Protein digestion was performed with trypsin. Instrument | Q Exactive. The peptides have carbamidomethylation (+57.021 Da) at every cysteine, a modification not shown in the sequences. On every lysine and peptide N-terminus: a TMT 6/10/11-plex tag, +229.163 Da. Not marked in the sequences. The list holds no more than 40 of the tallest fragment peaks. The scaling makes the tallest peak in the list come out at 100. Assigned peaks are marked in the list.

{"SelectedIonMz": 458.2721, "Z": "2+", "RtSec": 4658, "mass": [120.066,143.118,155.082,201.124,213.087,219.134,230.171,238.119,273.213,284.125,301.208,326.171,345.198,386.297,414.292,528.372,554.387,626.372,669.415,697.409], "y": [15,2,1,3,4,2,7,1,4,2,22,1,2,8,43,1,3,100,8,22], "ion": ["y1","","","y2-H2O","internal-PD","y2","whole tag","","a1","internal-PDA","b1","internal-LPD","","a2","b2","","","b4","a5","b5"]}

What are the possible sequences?
ALPDAVT
Posterior probability: 98%
Other contenders: none close

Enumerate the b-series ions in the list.
b1, b2, b4 and b5.

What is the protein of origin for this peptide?
Small ribosomal subunit protein uS3 (RPS3, P05750), residues 201 to 207.

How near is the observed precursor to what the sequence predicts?
Using the theoretical m/z of 458.2711, one obtains an error of +2.2 ppm.

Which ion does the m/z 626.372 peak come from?
For m/z 626.372, the assignment is b4: the first 4 residues (ALPD), charge 1+.